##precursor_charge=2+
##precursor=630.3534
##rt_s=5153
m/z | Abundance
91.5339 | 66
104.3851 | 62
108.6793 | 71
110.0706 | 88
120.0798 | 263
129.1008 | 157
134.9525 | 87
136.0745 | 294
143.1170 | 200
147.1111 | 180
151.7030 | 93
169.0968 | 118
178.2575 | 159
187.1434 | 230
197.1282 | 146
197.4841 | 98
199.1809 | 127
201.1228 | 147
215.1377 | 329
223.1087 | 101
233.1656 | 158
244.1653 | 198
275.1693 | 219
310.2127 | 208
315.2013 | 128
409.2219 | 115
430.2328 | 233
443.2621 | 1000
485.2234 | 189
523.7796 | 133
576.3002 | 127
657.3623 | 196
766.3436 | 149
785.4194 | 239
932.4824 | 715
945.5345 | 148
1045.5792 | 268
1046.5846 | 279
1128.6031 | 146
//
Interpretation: LTIFQQVDAPK
Estimated confidence: confident
Calculated mass: 1258.6921 Da
Precursor error: +0.1 ppm
Matched intensity: 51%
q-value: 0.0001
Measured neutral mass: 1258.692 Da
Stretches of unproven order: L1-T2, Q6-V7
Assigned peaks: 120.0798 = Imm-F, 129.1008 = y1-H2O, 147.1111 = y1, 169.0968 = internal AP, 187.1434 = a2, 197.1282 = b2-H2O, 215.1377 = b2, 244.1653 = y2, 310.2127 = b3-H2O, 315.2013 = y3, 430.2328 = y4, 657.3623 = y6, 785.4194 = y7, 932.4824 = y8, 1045.5792 = y9, 1046.5846 = y9 M+1, 1128.6031 = y10-H2O

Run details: Sample conditions: organism: Saccharomyces cerevisiae. The digesting enzyme was trypsin. The method of fragmentation was HCD.